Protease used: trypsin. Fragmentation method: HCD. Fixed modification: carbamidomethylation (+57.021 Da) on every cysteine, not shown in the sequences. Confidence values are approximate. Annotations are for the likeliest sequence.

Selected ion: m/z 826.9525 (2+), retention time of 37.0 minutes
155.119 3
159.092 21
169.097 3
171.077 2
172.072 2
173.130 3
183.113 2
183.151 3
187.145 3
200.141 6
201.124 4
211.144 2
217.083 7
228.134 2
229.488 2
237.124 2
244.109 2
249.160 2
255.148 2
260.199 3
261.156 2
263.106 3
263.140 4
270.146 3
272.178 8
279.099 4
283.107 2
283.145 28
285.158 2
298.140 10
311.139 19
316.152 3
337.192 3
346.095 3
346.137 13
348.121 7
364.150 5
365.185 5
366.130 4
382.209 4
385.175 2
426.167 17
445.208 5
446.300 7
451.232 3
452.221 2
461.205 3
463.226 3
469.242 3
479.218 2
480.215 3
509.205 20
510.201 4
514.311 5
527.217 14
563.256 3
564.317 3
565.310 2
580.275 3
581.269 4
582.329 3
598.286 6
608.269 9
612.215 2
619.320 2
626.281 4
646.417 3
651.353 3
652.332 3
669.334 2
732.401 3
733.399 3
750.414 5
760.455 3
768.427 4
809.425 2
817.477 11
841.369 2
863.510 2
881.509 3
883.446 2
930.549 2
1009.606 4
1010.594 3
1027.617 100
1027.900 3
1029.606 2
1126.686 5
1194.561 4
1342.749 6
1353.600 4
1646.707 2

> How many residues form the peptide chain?
Length: 15 residues.

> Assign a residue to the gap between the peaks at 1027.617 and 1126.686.
Here the gap is 99.069, a match for valine (V) with its residue mass of 99.068.

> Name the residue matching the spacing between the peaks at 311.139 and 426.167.
The gap comes to 115.028. The residue that fits is aspartate (D), residue mass 115.027.

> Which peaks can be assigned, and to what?
internal-GN	172.072
internal-TV-CO	173.130
internal-TV-H2O	183.113
internal-PI-CO	183.151
internal-TV	201.124
internal-PI	211.144
internal-DT	217.083
y2	260.199
a2	283.145
internal-IGN	285.158
internal-DTV-H2O	298.140
b2	311.139
internal-DTV	316.152
internal-FDT-H2O	346.137
internal-FDT	364.150
internal-PIGN	382.209
b3	426.167
y4	446.300
internal-PIGNS	469.242
b4-H2O	509.205
y10²⁺	514.311
b4	527.217
internal-PIGNSI	582.329
a5	598.286
b5-H2O	608.269
b5	626.281
y6	646.417
y7	760.455
y8	817.477
y9	930.549
y10-H2O	1009.606
y10-NH3	1010.594
y10	1027.617
y11	1126.686
y13	1342.749

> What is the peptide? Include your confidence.
YFDTVPIGNSISVLK
ID confidence: secure

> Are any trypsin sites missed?
The peptide contains none.

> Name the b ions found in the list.
b2, b3, b4 and b5.